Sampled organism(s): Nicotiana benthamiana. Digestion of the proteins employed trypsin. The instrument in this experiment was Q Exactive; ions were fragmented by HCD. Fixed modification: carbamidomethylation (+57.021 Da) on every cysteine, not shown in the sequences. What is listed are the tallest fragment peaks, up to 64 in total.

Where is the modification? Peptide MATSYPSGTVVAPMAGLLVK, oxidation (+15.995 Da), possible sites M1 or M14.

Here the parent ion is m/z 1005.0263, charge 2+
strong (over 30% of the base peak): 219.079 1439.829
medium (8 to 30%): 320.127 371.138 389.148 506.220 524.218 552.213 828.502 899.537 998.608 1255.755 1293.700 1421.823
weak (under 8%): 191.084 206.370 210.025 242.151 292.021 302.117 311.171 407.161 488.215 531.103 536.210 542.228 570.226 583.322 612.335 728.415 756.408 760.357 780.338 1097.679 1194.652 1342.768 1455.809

M(ox)ATSYPSGTVVAPMAGLLVK, with M1 as the site. Localization to M1 is in line with b2 at 219.079, y8 at 828.502 and y15 at 1439.829; localization to M14 is not.

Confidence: 0.99
Matched peaks: 191.084 a2, 219.079 b2, 242.151 internal AGL, 302.117 b3-H2O, 320.127 b3, 389.148 b4-H2O, 407.161 b4, 542.228 a5, 552.213 b5-H2O, 570.226 b5, 828.502 y8, 899.537 y9, 998.608 y10, 1097.679 y11, 1255.755 y13, 1342.768 y14, 1421.823 y15-H2O, 1439.829 y15